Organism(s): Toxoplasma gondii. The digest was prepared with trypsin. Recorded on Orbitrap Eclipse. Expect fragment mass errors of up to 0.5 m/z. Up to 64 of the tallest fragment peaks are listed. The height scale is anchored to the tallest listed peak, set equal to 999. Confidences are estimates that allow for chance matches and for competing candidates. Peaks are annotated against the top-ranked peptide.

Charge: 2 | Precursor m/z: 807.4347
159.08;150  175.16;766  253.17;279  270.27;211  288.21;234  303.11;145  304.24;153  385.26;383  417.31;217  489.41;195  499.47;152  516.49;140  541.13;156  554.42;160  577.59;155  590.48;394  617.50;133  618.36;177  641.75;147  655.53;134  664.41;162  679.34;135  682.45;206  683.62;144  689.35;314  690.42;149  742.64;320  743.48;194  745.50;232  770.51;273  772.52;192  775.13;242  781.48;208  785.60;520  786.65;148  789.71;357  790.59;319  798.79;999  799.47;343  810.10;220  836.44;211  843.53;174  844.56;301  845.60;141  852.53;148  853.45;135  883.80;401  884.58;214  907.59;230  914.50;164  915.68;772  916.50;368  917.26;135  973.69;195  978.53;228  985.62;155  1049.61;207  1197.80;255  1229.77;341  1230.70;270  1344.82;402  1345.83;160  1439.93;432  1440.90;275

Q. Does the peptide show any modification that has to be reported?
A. No reportable modification.

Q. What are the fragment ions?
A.
precursor-H2O^2 798.79
y(1) 175.16
b(13) 1439.93
y(12) 1344.82
b(3) 385.26
y(11) 1229.77
y(7) 844.56
b(13) iso1 1440.90
b(7) 770.51
y(11) iso1 1230.70
b(11) 1197.80
y(6) 745.50
y(3) 417.31
b(2) 270.27
y(8) 973.69
y(12) iso1 1345.83
y(2) 304.24
b(9)^2 or y(4)-NH3 499.47
b(8)-NH3 852.53
y(7) iso1 845.60
y(4) 516.49
y(5) 617.50

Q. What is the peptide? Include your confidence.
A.
1) LRDGAQEVQTVIER (prob. 0.99)